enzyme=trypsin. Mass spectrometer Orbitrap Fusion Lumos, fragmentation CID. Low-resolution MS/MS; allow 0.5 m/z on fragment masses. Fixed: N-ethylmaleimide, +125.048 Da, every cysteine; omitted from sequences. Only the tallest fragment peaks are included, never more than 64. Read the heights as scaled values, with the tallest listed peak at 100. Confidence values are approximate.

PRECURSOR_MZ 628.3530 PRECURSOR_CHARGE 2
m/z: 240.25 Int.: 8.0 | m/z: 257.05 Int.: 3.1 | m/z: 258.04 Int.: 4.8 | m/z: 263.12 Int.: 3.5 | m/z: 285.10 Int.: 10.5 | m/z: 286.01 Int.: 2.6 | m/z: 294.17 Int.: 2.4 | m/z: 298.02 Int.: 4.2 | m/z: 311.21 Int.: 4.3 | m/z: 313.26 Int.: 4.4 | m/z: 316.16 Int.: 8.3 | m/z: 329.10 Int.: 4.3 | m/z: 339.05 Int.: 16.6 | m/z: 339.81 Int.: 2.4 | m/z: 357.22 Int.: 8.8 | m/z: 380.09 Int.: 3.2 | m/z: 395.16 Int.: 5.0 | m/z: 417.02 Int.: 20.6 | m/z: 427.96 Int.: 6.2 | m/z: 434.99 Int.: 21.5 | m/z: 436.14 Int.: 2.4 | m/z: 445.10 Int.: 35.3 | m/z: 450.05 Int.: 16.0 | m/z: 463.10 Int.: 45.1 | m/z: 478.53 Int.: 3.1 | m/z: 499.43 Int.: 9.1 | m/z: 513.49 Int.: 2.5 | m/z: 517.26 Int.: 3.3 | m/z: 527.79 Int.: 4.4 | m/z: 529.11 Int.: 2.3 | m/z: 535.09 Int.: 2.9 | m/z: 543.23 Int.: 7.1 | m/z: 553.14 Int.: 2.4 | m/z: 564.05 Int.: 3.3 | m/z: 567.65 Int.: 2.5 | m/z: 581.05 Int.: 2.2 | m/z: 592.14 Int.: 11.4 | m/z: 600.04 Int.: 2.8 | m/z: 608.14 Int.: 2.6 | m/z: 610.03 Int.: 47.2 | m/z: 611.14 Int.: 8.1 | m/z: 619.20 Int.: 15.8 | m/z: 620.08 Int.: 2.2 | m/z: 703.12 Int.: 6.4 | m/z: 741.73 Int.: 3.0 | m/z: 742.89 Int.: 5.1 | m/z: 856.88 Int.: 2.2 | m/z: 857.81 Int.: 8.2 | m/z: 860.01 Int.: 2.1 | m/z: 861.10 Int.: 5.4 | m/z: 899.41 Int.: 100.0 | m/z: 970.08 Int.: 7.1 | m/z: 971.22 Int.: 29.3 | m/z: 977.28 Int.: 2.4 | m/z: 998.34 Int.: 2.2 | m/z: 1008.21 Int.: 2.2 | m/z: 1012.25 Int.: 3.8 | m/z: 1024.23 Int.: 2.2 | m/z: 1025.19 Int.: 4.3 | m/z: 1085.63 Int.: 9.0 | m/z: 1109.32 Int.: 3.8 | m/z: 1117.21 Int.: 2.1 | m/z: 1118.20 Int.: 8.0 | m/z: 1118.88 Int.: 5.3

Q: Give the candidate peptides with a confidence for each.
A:
  AVSVPVGEATLGR - 99%

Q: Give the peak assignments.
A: 240.25 = b3-H2O+; 258.04 = b3+; 329.10 = a4+; 339.05 = b4-H2O+; 357.22 = b4+; 450.05 = y9++; 517.26 = y5+; 553.14 = b6+; 592.14 = b7-H2O+; 610.03 = b7+; 611.14 = b7+ isotope; 619.20 = prec-H2O++; 899.41 = y9+; 1085.63 = y11+